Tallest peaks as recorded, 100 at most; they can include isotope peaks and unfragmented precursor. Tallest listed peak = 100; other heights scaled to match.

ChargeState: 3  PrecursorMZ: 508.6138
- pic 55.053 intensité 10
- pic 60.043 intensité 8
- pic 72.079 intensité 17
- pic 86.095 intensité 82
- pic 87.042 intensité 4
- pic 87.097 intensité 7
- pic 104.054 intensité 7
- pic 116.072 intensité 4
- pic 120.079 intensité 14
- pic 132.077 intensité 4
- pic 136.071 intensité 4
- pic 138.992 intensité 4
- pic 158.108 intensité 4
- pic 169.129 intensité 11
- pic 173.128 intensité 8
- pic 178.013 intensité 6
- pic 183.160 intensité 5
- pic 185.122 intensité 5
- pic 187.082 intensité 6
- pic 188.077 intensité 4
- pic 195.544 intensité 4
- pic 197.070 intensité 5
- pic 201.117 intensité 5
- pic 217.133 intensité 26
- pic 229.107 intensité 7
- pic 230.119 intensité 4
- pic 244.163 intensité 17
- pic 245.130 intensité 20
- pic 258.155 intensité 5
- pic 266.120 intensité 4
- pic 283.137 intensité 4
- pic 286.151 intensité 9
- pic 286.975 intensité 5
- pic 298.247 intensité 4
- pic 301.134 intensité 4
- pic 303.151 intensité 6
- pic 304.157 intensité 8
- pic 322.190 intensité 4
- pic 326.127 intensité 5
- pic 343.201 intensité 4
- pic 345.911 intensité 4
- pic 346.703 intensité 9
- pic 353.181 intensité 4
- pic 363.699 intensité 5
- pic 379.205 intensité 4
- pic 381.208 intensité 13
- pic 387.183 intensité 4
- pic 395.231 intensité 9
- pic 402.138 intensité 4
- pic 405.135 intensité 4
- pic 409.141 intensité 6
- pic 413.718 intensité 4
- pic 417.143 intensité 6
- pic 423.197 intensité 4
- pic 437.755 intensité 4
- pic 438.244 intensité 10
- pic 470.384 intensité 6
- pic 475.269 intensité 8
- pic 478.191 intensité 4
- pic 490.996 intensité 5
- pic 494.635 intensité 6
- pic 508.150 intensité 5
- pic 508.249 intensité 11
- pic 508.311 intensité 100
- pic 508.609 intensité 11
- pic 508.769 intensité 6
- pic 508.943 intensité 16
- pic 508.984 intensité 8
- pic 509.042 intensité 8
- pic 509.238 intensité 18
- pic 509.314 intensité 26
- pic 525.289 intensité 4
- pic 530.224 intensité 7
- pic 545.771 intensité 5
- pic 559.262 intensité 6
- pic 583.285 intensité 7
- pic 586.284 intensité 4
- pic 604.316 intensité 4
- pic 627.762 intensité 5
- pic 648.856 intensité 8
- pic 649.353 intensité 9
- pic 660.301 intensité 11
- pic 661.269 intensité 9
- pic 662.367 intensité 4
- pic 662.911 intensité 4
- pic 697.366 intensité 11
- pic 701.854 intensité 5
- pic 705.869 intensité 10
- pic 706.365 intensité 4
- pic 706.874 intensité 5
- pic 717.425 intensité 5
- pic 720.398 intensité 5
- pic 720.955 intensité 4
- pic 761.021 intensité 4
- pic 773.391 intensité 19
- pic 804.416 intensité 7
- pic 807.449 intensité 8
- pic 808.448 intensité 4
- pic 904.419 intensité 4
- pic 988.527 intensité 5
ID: LDLGHALSLEK(+43.01)ER (prob. 0.90)
Theoretical neutral mass: 1522.8104 Da
Cleavages seen: 7 of 12
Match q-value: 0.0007
Neutral mass: 1522.820 Da
Stretches of unproven order: D2-H5, A6-L7, E12-R13
Ions assigned:
immonium L/I	86.095
prec+++ isotope	508.943
b4-H2O	381.208
prec+++	508.609
y12-NH3++	697.366
y12++	705.869
y2-H2O	286.151
b8	807.449
y3	475.269
y2	304.157
immonium L/I isotope	87.097
y6	804.416
y8	988.527
b7	720.398
y4	604.316
y4-H2O	586.284
int. HAL	322.190
b10++	525.289
b8 isotope	808.448
int. DLGH	423.197
y12++ isotope	706.365

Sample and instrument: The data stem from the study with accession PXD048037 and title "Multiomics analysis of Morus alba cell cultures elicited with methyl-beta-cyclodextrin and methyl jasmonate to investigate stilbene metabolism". Organism: Morus alba. Conditions of this sample: material: suspension culture cells; extract: total protein, phenol extraction, tryptic digest. Digestion enzyme: trypsin. Measured on 6550 iFunnel Q-TOF LC/MS (CID).